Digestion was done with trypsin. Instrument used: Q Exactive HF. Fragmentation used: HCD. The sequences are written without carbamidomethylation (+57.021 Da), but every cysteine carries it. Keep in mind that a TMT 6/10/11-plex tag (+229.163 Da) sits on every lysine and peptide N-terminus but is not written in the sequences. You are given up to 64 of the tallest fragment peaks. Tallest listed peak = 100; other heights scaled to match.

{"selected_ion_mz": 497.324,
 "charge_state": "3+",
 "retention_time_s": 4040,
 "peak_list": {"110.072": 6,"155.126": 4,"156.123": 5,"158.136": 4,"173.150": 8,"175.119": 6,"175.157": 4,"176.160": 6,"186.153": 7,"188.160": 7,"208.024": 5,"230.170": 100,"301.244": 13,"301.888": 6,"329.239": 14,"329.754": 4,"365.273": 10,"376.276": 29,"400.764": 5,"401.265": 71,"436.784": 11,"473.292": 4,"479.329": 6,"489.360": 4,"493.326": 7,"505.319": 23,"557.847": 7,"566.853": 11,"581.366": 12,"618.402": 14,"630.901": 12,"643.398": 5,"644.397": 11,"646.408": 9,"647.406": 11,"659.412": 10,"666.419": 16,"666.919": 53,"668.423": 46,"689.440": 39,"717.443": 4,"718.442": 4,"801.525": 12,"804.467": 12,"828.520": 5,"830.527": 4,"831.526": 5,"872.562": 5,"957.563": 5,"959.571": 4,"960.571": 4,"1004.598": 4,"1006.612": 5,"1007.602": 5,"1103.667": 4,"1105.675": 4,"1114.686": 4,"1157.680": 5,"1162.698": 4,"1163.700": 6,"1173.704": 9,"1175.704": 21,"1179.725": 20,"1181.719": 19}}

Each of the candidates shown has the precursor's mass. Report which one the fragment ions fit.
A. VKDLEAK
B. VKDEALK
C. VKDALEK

C fits best. The b and y ions that match come to 9 for A, 10 for B and 14 for C.

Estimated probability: 0.99
Fragment matches:
m/z 376.276: y1
m/z 505.319: y2
m/z 618.402: y3
m/z 689.440: y4
m/z 804.467: y5
m/z 581.366: y6++
m/z 329.239: b1
m/z 801.525: b3
m/z 401.265: b3++
m/z 872.562: b4
m/z 436.784: b4++
m/z 493.326: b5++
m/z 1114.686: b6
m/z 557.847: b6++
m/z 301.244: a1
m/z 230.170: intact tag